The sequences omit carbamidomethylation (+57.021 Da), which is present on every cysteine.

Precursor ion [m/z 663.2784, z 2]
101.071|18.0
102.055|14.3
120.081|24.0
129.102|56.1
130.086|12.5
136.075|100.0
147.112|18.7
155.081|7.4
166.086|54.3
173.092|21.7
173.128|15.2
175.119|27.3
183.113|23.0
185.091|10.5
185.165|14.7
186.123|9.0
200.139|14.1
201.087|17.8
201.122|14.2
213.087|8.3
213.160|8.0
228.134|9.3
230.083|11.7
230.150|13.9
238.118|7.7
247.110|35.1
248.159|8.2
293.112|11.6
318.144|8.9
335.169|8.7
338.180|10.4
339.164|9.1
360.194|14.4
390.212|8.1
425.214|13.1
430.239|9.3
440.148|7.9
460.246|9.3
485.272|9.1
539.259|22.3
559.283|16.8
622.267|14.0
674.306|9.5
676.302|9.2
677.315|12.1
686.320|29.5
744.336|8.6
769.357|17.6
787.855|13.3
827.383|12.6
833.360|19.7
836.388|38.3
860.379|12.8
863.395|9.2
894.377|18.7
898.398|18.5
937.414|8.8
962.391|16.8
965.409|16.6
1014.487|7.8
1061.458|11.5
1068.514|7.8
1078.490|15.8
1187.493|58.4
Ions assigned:
102.055	a1
120.081	imm. F
136.075	imm. Y
173.092	a2
175.119	y1
201.087	b2
338.180	y2
425.214	y3
440.148	internal YEM[+15.9949]
539.259	y4
686.320	y5
769.357	y6-CH4SO
833.360	y6
898.398	y7-CH4SO
962.391	y7
Match: EAYEM[+15.9949]FNSYR - 99%
Modifications: oxidation on M5; Molecular formula: C58H80N14O20S; Calculated mass: 1324.5394 Da; Intensity explained: 32%; Bond coverage: 8 of 9; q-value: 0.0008; Source protein: AB hydrolase-1 domain-containing protein (AXG93_3569s1140, A0A176WHT0); Protein positions: 246-255
Looks chimeric with: VM[+15.9949]LAAM[+15.9949]GNDWGK, 2+, precursor 662.80. Ions: y1 147.112, b2 247.110, b3 360.194, y3 390.212, y6 676.302, y8 894.377, y9 965.409, y10 1078.490

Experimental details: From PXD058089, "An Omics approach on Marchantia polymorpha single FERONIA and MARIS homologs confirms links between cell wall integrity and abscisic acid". In terms of species, the sample is from Marchantia polymorpha. Conditions of this sample: run type: fraction series; material: thallus with rhizoids; pooled conditions: Tak-1, Tak-2, Mpfer-1, Mpmri-1; extract: strong cation exchange fractionation; fraction: SCX fraction 5. The sample was digested using trypsin. These are HCD spectra acquired on Q Exactive Plus.